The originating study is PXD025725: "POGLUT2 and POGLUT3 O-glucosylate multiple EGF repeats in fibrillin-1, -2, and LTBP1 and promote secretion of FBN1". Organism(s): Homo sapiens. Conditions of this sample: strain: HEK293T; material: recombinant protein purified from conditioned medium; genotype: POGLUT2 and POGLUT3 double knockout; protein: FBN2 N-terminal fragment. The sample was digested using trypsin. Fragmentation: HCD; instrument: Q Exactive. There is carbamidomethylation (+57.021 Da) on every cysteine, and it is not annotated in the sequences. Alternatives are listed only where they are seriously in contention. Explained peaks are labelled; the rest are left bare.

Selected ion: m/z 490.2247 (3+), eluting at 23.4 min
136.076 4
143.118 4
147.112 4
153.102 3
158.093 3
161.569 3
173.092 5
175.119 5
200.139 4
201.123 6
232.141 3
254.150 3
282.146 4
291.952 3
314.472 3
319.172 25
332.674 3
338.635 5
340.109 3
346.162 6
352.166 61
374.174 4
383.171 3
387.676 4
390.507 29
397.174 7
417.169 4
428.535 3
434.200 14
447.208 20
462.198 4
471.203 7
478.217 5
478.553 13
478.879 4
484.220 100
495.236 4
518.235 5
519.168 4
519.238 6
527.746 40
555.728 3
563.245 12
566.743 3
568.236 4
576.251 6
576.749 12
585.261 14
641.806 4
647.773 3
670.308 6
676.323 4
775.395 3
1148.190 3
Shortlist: none found
Precursor neutral mass: 1467.652 Da